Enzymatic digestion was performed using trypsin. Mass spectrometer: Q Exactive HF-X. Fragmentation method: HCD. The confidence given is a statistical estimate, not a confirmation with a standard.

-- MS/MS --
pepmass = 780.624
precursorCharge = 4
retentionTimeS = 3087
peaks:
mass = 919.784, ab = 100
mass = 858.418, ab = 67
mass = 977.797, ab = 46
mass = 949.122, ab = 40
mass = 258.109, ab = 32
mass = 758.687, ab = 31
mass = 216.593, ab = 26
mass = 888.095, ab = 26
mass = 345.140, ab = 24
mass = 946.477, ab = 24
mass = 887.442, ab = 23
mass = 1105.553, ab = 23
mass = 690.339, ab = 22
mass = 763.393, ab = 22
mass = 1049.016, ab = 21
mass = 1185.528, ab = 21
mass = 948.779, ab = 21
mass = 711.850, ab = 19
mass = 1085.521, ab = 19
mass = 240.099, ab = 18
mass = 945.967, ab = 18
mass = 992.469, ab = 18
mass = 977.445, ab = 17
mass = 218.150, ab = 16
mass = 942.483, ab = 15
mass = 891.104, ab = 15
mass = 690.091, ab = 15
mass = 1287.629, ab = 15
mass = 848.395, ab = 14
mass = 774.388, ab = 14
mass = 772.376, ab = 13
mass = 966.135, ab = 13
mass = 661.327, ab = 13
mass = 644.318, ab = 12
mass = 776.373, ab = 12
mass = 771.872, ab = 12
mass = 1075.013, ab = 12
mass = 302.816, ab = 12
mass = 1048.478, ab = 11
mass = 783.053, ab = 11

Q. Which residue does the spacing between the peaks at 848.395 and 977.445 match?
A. The gap amounts to 129.050; the matching residue is glutamate (E) at residue mass 129.043.

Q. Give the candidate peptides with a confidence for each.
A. STSSPSPEHLLAEDRVLDHAEENNAAMAK - 0.99

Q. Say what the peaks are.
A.
218.150  y2
848.395  y8
977.445  y9
1048.478  y10
1185.528  y11
992.469  y18²⁺
1049.016  y19²⁺
1105.553  y20²⁺
783.053  y21³⁺
858.418  y23³⁺
887.442  y24³⁺
919.784  y25³⁺
948.779  y26³⁺
711.850  y26⁴⁺
977.797  y27³⁺
258.109  b3-H2O
345.140  b4-H2O
776.373  p-NH3⁴⁺
949.122  y26³⁺ iso1